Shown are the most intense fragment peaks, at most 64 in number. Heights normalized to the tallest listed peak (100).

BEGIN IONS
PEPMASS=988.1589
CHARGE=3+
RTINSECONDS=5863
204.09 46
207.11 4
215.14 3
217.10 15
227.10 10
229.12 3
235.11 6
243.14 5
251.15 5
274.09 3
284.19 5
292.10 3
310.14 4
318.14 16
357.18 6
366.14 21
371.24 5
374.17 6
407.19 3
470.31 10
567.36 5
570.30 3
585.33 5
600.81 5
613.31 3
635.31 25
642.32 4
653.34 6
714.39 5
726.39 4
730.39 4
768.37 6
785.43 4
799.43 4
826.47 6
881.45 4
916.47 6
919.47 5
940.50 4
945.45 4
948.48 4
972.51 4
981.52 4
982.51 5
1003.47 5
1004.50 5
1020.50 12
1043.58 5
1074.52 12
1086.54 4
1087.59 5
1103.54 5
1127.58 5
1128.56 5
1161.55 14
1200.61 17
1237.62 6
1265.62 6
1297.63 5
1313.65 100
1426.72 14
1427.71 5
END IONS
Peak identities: y3 +EMK 407.19, y5 +FV 653.34, y6 +D 768.37, y7 +I 881.45, y8 +T 982.51, y11 +PSF 1313.65, y12 +I 1426.72, y17++ 1020.50, y19++ +TI 1127.58, y21++ +EF 1265.62, b2 +FS 235.11, y5-H2O 635.31, b2-H2O 217.10, b3-H2O 318.14, a2 207.11, int(TI) 215.14, int(PE) 227.10, int(LN(deam)) 229.12, int(HI) 251.15, int(PEF) 374.17
Top hit: FSTPEFTILN(deam)TFHIPSFTIDFVEMK, probability 0.80; or something unlisted, probability 0.20

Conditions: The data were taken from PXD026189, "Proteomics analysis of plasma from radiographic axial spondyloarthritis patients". The origin of the sample is Homo sapiens. The sample: material: depleted plasma; treatment: adalimumab; clinical group: axial spondyloarthritis, non-responder. The peptides come from proteins digested with trypsin. Instrument of acquisition: Q Exactive HF.